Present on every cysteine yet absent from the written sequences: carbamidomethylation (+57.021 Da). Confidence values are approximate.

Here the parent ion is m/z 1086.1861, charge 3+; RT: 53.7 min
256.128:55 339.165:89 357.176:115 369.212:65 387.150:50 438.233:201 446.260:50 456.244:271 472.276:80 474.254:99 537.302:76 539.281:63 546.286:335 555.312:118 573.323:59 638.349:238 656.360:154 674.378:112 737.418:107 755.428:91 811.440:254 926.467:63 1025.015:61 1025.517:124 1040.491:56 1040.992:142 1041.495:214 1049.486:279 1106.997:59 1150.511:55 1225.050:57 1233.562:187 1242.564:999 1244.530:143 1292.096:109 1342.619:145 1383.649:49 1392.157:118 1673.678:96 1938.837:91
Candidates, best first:
1. SLSSVVTVPSSN[Deamidated]FGTQTYTCNVDHKPSNTK (85%)
Formula: C138H218N38O51S | Precursor mass error: +0.3 ppm | Backbone bonds with an ion: 11 of 29 | From protein: Immunoglobulin heavy constant gamma 2 (IGHG2, P01859) | Order not shown by the fragments: S1-V5, P9-S10, F13-V22, P26-K30
Interpreted peaks: b4-H2O 357.176; internal PSSN[Deamidated] 387.150; a5 446.260; b5-H2O 456.244; b5 474.254; y5 546.286; b6-H2O 555.312; b6 573.323; b7-H2O 656.360; b7 674.378; b8-H2O 755.428; y7 811.440; y8 926.467; y18-H2O 2+ 1040.491; y18 2+ 1049.486; y19 2+ 1106.997; y20 2+ 1150.511; y22-H2O 2+ 1233.562; y22 2+ 1242.564; b24 2+ 1292.096; y24 2+ 1342.619; y25 2+ 1392.157

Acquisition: organism=Homo sapiens. Experimental condition: material: serum antibodies; extract: desmoglein affinity column unbound fraction; method: LC-MS/MS, Q Exactive Plus. Fragmentation: HCD.